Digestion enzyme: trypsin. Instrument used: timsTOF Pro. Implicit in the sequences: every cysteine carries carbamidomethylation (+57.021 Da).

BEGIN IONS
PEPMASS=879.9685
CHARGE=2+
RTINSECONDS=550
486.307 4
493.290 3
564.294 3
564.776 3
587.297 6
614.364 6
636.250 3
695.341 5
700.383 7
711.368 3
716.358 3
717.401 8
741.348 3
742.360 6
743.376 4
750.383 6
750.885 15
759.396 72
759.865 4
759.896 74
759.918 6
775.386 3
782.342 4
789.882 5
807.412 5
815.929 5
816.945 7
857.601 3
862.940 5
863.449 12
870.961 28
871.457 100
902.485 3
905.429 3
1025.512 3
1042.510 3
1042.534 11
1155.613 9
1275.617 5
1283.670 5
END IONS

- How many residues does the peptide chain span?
  Peptide length = 15 residues.

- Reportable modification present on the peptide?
  No modification to report.

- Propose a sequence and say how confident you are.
  QLPHQLGQNEQNKPK
ID confidence: secure

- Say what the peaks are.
  y4 at 486.31, b10-H2O 2+ at 564.29, b10-NH3 2+ at 564.78, b5-NH3 at 587.30, y5 at 614.36, b6-NH3 at 700.38, b6 at 717.40, y13-H2O 2+ at 750.38, y13-NH3 2+ at 750.89, y13 2+ at 759.40, y13 2+ iso1 at 759.90, y14-NH3 2+ at 807.41, y14 2+ at 815.93, prec-H2O 2+ at 870.96, prec-NH3 2+ at 871.46, b8 at 902.49, y9-NH3 at 1025.51, y9 at 1042.53, y10 at 1155.61, y11 at 1283.67

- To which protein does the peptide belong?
  Extradiol ring-cleavage dioxygenase class III enzyme subunit B domain-containing protein (IZO911_LOCUS22840, A0A814NVW9, Adineta steineri), residues 106 to 120; the same sequence is also encoded elsewhere (other genes: 10).

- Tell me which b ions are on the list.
  b6 and b8.